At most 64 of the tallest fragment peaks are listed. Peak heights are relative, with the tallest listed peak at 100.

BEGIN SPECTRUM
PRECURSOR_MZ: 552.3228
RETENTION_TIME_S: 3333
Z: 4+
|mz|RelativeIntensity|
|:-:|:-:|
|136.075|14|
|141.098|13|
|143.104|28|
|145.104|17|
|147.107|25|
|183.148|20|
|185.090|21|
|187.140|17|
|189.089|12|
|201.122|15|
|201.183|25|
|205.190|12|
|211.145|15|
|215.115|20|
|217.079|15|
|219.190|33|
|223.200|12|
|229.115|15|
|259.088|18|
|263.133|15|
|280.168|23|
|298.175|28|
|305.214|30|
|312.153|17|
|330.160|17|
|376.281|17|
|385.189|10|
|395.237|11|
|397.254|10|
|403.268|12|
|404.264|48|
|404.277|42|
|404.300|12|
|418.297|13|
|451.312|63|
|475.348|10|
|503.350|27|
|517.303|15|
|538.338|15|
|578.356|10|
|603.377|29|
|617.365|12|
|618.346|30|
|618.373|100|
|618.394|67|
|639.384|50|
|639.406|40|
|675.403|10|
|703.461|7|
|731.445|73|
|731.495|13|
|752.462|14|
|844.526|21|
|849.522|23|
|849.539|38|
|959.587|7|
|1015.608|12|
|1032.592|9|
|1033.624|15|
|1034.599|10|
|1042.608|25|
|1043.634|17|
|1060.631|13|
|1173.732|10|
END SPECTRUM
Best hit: (+304.21)-VVDLLDTLPSPLSTK(+304.21) [99%]
Molecular formula: C86[13C]14H172N22[15N]2O30; Calculated mass: 2205.3082 Da; Share of listed intensity explained: 46%; Bonds covered: 12 of 14; Source protein: Glutamate decarboxylase (Ahy_B05g075661, A0A444Z1P6); Precursor neutral mass: 2205.262 Da
Fragment ions:
280.168	int LPS-H2O
298.175	int LPS
305.214	whole tag
312.153	int LDT-H2O
330.160	int LDT
376.281	a1+
404.277	b1+
451.312	y1+
475.348	a2+
503.350	b2+
517.303	y7++
618.373	b3+
639.406	y3+
703.461	a4+
731.445	b4+
752.462	y4+
844.526	b5+
849.539	y5+
959.587	b6+
1015.608	y7-H2O+
1033.624	y7+
1042.608	b7-H2O+
1060.631	b7+
1173.732	b8+

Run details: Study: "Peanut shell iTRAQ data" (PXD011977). Material from Arachis hypogaea was analysed. Sample conditions: run type: fraction series; material: shell; extract: high-pH reversed-phase peptide fraction; itraq channels: mixed treatment conditions. The digesting enzyme was trypsin. Acquired on TripleTOF 5600.